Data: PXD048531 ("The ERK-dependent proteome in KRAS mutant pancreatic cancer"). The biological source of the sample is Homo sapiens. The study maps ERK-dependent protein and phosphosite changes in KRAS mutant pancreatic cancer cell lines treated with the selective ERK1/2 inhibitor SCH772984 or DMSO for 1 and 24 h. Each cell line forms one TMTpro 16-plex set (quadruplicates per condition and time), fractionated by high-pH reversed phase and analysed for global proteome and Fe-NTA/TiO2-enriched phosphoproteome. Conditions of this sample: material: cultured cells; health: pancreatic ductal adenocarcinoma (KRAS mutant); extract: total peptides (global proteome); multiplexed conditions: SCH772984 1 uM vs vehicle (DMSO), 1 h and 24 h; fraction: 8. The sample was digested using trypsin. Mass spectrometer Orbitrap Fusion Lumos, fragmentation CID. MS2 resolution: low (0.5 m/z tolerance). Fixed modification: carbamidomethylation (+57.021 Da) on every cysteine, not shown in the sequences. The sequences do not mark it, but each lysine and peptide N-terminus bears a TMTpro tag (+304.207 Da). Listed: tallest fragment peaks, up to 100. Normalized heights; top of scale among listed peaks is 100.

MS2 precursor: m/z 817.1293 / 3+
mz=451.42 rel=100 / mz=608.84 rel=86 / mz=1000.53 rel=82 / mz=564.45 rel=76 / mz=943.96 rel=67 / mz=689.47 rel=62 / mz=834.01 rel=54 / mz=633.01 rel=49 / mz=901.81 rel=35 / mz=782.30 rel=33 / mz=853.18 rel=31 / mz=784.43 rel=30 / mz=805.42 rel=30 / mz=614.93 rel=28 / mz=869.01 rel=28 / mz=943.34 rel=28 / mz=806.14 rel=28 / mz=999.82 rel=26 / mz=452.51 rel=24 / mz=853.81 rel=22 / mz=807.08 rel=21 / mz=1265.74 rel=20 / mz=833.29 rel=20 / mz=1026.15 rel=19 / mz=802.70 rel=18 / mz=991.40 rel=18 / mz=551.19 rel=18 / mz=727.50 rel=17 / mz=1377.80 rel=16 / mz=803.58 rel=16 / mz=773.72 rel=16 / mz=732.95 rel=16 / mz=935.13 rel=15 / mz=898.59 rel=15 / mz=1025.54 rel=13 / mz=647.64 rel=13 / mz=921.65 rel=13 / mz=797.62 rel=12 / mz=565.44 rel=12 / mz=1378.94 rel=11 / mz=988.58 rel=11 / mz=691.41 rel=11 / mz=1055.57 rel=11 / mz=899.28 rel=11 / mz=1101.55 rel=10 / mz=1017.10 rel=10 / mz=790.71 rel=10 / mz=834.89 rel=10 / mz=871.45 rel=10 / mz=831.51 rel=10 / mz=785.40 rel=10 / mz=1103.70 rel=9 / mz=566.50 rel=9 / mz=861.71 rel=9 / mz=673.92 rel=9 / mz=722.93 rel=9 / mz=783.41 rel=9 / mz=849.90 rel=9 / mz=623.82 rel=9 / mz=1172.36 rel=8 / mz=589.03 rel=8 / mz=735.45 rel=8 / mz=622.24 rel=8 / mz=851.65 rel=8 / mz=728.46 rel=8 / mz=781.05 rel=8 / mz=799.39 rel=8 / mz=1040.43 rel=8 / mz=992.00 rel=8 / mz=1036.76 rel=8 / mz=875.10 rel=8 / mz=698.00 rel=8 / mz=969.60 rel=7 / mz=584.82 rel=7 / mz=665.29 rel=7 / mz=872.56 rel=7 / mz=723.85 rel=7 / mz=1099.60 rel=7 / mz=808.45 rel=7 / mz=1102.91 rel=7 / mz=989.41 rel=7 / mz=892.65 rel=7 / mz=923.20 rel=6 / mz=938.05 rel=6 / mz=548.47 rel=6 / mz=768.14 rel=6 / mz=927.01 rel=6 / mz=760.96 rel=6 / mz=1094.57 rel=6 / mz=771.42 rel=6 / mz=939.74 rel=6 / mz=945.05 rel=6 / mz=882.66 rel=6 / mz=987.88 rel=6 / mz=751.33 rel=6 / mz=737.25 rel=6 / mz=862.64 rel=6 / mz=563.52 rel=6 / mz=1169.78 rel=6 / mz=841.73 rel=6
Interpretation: QQQWLLYLSNSGYLK - almost certain, 99%
Monoisotopic mass: 2448.3662 Da
Precursor error: -0.1 ppm
Matched intensity: 38%
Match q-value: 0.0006
Species: Homo sapiens
Neutral mass: 2448.366 Da
Ion assignments: 451.42 y1, 452.51 y1 iso1, 564.45 y2, 565.44 y2 iso1, 633.01 b7(2+), 689.47 b3 or b8(2+), 727.50 y3, 728.46 y3 iso1, 732.95 b9(2+), 784.43 y4, 785.40 y4 iso1, 853.18 b12-H2O(2+), 871.45 y5, 943.96 b13(2+), 988.58 b5, 989.41 b5 iso1, 1000.53 b14(2+), 1101.55 b6, 1377.80 b8, 1378.94 b8 iso1